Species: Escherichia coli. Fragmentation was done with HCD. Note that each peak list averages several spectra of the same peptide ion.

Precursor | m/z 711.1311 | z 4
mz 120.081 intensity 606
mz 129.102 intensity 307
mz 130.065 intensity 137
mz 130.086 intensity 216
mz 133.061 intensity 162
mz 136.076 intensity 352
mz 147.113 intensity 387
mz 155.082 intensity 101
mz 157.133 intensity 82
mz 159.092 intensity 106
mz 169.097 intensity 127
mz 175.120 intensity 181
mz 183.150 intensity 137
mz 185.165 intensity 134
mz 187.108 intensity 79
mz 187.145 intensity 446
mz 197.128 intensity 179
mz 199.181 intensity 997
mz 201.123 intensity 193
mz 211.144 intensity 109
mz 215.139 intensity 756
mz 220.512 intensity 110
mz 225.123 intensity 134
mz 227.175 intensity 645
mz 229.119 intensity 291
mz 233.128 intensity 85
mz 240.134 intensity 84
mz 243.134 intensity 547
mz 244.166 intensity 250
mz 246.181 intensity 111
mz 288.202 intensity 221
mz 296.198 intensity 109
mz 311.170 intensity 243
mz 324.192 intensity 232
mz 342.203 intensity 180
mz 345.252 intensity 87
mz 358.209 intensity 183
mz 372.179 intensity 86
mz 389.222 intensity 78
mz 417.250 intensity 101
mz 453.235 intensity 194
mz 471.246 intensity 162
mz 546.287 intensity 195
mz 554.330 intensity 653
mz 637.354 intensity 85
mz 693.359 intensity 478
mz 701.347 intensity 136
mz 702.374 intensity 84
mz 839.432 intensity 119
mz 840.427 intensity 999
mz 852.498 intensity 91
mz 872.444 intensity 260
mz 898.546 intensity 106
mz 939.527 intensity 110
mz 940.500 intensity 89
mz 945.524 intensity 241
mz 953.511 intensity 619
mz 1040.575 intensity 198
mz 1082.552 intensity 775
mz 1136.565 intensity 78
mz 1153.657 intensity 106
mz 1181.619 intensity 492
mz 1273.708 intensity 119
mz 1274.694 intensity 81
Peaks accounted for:
147.113	y(1)
246.181	y(2)
345.252	y(3)
945.524	y(8)
1273.708	y(11)
637.354	y(11)++
839.432	y(21)+++
872.444	y(22)+++
227.175	b(2)
129.102	y(1)-H2O
130.086	y(1)-NH3
199.181	a(2)
1274.694	y(11) M+1
Peptide matches:
#1 LLVNDDQRLEQMISQIDKLEDVVK, probability 0.90
Molecular formula: C122H209N33O42S
Calculated mass: 2840.4954 Da
Matched intensity: 23%
Bond coverage: 7 of 23
Taxon: Escherichia coli